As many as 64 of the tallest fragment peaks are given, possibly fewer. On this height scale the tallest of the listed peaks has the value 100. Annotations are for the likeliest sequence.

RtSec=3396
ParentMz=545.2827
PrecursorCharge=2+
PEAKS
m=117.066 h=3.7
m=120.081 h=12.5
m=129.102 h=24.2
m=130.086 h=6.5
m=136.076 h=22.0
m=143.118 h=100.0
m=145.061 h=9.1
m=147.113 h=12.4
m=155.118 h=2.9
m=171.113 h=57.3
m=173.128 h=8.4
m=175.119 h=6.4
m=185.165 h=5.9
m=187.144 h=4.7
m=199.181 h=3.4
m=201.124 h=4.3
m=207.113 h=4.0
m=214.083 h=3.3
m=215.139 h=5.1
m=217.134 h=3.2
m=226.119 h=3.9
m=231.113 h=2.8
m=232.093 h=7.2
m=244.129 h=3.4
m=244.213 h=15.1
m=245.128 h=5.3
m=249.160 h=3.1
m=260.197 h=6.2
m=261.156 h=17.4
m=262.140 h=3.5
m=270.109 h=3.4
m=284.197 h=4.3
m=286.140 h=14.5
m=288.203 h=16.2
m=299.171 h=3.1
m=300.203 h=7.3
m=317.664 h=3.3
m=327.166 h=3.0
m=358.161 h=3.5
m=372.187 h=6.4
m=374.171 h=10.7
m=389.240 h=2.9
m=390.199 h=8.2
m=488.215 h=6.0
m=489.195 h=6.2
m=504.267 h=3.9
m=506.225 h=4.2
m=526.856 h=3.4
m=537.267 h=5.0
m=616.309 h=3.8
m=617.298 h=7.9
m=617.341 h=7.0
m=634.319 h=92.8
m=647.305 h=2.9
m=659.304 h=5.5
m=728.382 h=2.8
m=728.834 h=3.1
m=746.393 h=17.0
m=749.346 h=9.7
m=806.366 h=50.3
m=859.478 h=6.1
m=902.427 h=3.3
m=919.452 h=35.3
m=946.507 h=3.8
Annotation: {"147.11": "y1", "261.16": "y2", "390.20": "y3", "537.27": "y4", "634.32": "y5", "317.66": "y5++", "749.35": "y6", "806.37": "y7", "919.45": "y8", "171.11": "b2", "284.20": "b3", "129.10": "y1-H2O", "130.09": "y1-NH3", "244.13": "y2-NH3", "372.19": "y3-H2O", "616.31": "y5-H2O", "617.30": "y5-NH3", "902.43": "y8-NH3", "143.12": "a2", "217.13": "int PF-CO", "245.13": "int PF", "270.11": "int GDP", "286.14": "int IGD", "374.17": "int PFE", "488.22": "int PFEN", "489.20": "int DPFE", "120.08": "F immonium"}
Suggested sequence: AVIGDPFENK
Probability: 0.99
Alternatives: none found
Theoretical neutral mass: 1088.5502 Da | Precursor mass error: +0.6 ppm | Matched intensity: 70% | Cleavages seen: 8 of 9 | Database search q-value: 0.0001 | Protein's organism: Entamoeba histolytica | Measured neutral mass: 1088.551 Da | Order taken from the database: A1-V2
Likely co-fragmented peptide: SGSLELDELK [z=2] - b2 145.06, b3 232.09, y2 260.20, y3 389.24, y4 504.27, y6 746.39, y7 859.48, y8 946.51

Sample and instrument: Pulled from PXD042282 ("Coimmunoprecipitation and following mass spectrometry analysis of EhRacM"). Species sampled: Entamoeba histolytica HM-1:IMSS. Recorded for this sample: strain: HM-1:IMSS; material: trophozoites; genotype: HA-EhRacM overexpression; treatment: DSP crosslinking; medium: BIS medium; extract: anti-HA co-immunoprecipitation eluate. Digested with trypsin. Acquisition was done on Orbitrap Fusion Lumos.